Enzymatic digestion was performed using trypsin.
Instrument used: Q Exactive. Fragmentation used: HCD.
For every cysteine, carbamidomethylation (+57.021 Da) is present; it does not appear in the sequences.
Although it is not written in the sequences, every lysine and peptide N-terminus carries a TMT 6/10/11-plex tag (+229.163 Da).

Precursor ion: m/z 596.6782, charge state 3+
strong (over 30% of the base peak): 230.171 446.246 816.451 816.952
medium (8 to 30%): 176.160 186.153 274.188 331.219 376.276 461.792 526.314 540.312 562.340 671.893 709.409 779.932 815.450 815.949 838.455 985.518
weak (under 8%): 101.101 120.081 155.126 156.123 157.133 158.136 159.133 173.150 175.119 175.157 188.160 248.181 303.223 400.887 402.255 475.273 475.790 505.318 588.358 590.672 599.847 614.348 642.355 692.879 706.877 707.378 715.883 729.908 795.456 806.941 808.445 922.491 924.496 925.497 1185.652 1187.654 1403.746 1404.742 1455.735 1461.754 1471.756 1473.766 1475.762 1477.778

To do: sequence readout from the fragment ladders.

For precursor m/z 596.6782 and charge 3+: neutral mass 1787.013 Da.

y series | from C-terminus | start H2O + H+ (19.018):
y1 376.276: +357.258 = K(+229.16)
y2 505.318: +129.042 = E
y3 562.340: +57.022 = G
y4 709.409: +147.069 = F
y5 838.455: +129.046 = E
y6 985.518: +147.063 = F
MH+ minus the last y ion: 802.50 = an unread stretch

We read the b series from the N-terminus, starting from a proton (1.007):
b1 331.219: +330.212 = T with the terminal +229.16
b2 446.246: +115.027 = D

The complement of y 985.518 lies 357.26 from b 446.246: K(+229.16)

The peptide matched here is TDKFEFGEK; its mass is calculated as 1787.007 Da.

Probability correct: 0.99
Assignments: imm(F) at 120.081, intact tag at 230.171, a1 at 303.223, b1 at 331.219, y1 at 376.276, b3 2+ at 402.255, b2 at 446.246, b4 2+ at 475.790, y2 at 505.318, b5 2+ at 540.312, y3 at 562.340, precursor-H2O 3+ at 590.672, b7 2+ at 642.355, y7 2+ at 671.893, b8 2+ at 706.877, b8 2+ iso1 at 707.378, y4 at 709.409, y5 at 838.455, y6 at 985.518